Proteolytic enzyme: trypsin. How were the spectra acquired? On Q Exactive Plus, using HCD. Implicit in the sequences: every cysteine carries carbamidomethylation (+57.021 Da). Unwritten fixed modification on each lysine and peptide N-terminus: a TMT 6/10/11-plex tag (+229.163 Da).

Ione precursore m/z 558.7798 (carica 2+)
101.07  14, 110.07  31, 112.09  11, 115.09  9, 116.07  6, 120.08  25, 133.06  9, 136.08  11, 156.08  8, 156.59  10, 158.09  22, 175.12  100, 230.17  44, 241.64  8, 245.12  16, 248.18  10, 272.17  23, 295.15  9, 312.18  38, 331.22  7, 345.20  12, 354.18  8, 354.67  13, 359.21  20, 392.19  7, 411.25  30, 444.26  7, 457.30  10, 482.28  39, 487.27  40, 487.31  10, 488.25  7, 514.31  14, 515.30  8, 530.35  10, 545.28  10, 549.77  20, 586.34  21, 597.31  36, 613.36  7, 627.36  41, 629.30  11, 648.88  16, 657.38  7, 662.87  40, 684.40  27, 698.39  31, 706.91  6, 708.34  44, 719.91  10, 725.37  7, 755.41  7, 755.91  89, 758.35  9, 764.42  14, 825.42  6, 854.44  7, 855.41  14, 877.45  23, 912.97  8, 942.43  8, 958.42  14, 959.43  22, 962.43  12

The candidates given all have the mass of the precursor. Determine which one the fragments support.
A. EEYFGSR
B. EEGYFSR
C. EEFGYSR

Selected: B, EEGYFSR.

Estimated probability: 0.99
Annotated peaks:
ion	m/z
y1	175.12
b4	708.34
intact tag	230.17
immonium F	120.08
y1-NH3	158.09
b1	359.21
p-H2O²⁺	549.77
y2-NH3	245.12
b5	855.41
immonium Y	136.08
y5	629.30
immonium R-NH3	112.09
b3	545.28
y6	758.35
b6	942.43
b2	488.25
y3-NH3	392.19
a1	331.22
Probable co-eluting peptide: EQVATIRPEAADQDAVHR, 4+, precursor 559.55. Ions: y2 312.18, y3 411.25, y4 482.28, b2 487.27, b3 586.34, y5 597.31, b4 657.38, y6 725.37